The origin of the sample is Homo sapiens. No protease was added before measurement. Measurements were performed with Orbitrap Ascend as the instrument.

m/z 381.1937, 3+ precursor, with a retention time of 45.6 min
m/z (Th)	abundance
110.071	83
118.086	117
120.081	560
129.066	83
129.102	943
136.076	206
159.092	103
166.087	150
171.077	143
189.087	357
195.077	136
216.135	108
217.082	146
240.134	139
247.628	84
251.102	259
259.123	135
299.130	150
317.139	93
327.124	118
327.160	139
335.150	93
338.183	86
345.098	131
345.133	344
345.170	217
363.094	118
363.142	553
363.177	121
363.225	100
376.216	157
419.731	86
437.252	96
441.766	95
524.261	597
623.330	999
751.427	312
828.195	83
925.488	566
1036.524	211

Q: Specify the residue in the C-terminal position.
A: Tryptophan, i.e. W.

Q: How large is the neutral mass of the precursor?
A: 1140.559 Da, where the mass equals 3 times (m/z − 1.00728).

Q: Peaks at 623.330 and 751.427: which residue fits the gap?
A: The separation is 128.097, consistent with lysine (K) at residue mass 128.095.

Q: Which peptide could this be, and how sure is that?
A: SESSKVYRW (99%)

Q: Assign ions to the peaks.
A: y_3 at 524.261 | y_4 at 623.330 | y_5 at 751.427 | y_5²⁺ at 376.216 | y_6²⁺ at 419.731 | y_7 at 925.488 | b_2 at 217.082 | y_8-H2O at 1036.524 | a_2 at 189.087 | internal-SK at 216.135 | imm(Y) at 136.076 | imm(W) at 159.092